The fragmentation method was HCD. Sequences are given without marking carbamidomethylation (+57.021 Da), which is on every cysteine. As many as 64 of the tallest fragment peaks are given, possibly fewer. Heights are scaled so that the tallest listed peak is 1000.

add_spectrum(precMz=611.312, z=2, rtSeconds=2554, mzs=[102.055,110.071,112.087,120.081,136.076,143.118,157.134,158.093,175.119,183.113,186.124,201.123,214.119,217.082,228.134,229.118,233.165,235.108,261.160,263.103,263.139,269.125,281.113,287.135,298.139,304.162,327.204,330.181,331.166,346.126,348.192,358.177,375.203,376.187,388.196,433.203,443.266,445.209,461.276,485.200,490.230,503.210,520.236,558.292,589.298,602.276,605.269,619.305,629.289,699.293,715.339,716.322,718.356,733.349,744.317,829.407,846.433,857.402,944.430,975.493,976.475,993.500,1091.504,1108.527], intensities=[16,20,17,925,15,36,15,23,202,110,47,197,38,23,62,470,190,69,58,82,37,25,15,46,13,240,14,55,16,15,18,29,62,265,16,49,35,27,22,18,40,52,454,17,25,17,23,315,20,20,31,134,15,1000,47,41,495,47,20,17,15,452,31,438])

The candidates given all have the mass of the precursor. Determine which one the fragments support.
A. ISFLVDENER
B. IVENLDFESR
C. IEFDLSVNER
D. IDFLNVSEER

Option D. Matching the b and y ions to the spectrum gives 6 for A, 2 for B, 3 for C and 11 for D.

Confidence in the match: 0.99
Identified fragments:
  733.349 y6
  120.081 imm. F
  846.433 y7
  229.118 b2
  520.236 y4
  993.500 y8
  1108.527 y9
  619.305 y5
  376.187 b3
  304.162 y2
  175.119 y1
  201.123 a2
  233.165 FL-CO internal
  716.322 y6-NH3
  263.103 DF internal
  235.108 DF-CO internal
  375.203 FLN internal
  228.134 LN internal
  261.160 FL internal
  503.210 y4-NH3
  433.203 y3
  186.124 NV-CO internal
  287.135 y2-NH3
  829.407 y7-NH3
  490.230 DFLN internal
  214.119 NV internal
  715.339 y6-H2O
  1091.504 y9-NH3
  358.177 b3-H2O
  217.082 SE internal
  158.093 y1-NH3
  348.192 a3
  112.087 imm. R-NH3
  975.493 y8-H2O
  602.276 y5-NH3
  102.055 imm. E
  346.126 SEE internal
  976.475 y8-NH3
  327.204 LNV internal